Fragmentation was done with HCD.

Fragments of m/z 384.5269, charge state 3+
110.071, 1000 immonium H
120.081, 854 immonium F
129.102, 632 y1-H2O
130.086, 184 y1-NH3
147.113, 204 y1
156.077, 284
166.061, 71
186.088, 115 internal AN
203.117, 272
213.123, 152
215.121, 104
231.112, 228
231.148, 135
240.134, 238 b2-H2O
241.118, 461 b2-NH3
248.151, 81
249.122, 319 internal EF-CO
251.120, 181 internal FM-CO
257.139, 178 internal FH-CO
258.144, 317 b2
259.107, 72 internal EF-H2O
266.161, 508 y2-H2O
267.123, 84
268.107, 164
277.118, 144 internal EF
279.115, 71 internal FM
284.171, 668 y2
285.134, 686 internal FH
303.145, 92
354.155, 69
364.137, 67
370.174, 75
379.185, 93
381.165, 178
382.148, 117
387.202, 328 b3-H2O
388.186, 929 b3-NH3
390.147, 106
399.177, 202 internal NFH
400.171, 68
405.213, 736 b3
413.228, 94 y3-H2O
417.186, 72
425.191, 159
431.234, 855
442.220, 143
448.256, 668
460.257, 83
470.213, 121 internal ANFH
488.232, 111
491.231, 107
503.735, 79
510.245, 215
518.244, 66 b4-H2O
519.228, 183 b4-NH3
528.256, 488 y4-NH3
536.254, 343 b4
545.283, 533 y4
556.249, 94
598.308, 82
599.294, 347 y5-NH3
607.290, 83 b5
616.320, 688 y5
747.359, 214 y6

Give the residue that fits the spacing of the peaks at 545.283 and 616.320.
Observed 71.037, residue mass 71.037, matched to alanine (A).

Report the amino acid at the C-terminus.
K, that is, lysine.

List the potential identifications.
KEFMANFHK - 0.99